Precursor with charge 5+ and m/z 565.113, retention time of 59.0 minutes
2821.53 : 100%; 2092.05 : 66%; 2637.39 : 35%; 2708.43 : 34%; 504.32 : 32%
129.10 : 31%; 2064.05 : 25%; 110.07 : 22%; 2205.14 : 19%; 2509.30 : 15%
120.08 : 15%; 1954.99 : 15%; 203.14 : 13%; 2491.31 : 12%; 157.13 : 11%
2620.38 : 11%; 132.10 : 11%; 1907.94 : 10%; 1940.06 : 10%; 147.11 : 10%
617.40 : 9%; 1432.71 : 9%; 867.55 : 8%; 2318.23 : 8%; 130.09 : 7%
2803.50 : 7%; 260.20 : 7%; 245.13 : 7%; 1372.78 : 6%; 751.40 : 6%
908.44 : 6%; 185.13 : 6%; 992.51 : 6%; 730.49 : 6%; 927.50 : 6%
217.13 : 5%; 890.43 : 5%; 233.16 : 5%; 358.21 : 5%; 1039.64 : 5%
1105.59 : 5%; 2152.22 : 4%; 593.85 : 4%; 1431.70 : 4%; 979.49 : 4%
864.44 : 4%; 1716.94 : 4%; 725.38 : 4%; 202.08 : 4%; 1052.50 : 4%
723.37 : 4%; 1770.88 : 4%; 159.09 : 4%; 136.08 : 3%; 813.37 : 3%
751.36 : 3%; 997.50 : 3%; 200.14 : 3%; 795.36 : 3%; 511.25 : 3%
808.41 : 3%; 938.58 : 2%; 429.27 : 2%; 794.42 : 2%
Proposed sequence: LAKEGDHLQISKEWFTAHIIPFLK - almost certain
Modified residues: none
Formula: C134H205N33O34
Calculated monoisotopic mass: 2820.5327 Da
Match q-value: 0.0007
From protein: Palmitoyl-protein thioesterase 1 (Ppt1, O88531)
Protein positions: 283-306
Taxon: Mus musculus
Residues the ladder does not order: E4-H7, S11-E13, P21-F22
Assigned peaks:
2821.53 : 100% precursor; 2092.05 : 66% b18; 2637.39 : 35% y22; 2708.43 : 34% y23; 504.32 : 32% y4
129.10 : 31% y1-H2O; 2064.05 : 25% a18; 110.07 : 22% imm H; 2205.14 : 19% b19; 2509.30 : 15% y21
120.08 : 15% imm F; 1954.99 : 15% b17; 203.14 : 13% ?; 2491.31 : 12% y21-H2O; 157.13 : 11% a2
2620.38 : 11% y22-NH3; 132.10 : 11% ?; 1907.94 : 10% ?; 1940.06 : 10% y16-H2O; 147.11 : 10% y1
617.40 : 9% y5; 1432.71 : 9% ?; 867.55 : 8% y7; 2318.23 : 8% b20; 130.09 : 7% y1-NH3
2803.50 : 7% ?; 260.20 : 7% y2; 245.13 : 7% internal-PF; 1372.78 : 6% y11; 751.40 : 6% ?
908.44 : 6% ?; 185.13 : 6% b2; 992.51 : 6% b9; 730.49 : 6% y6; 927.50 : 6% ?
217.13 : 5% internal-PF-CO; 890.43 : 5% ?; 233.16 : 5% ?; 358.21 : 5% internal-IPF; 1039.64 : 5% y9
1105.59 : 5% b10; 2152.22 : 4% ?; 593.85 : 4% y10^2+; 1431.70 : 4% ?; 979.49 : 4% ?
864.44 : 4% b8; 1716.94 : 4% y14; 725.38 : 4% b13^2+; 202.08 : 4% ?; 1052.50 : 4% ?
723.37 : 4% a7; 1770.88 : 4% ?; 159.09 : 4% imm W; 136.08 : 3% ?; 813.37 : 3% ?
751.36 : 3% b7; 997.50 : 3% ?; 200.14 : 3% internal-AK; 795.36 : 3% ?; 511.25 : 3% ?
808.41 : 3% ?; 938.58 : 2% y8; 429.27 : 2% ?; 794.42 : 2% ?

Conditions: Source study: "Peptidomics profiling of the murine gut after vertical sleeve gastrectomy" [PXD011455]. Biological source: Mus musculus. Recorded for this sample: extract: 80% acetonitrile supernatant, HLB solid phase extraction, reduced and alkylated peptides. Enzyme: none (no digestion step). The experiment used Q Exactive as its mass spectrometer.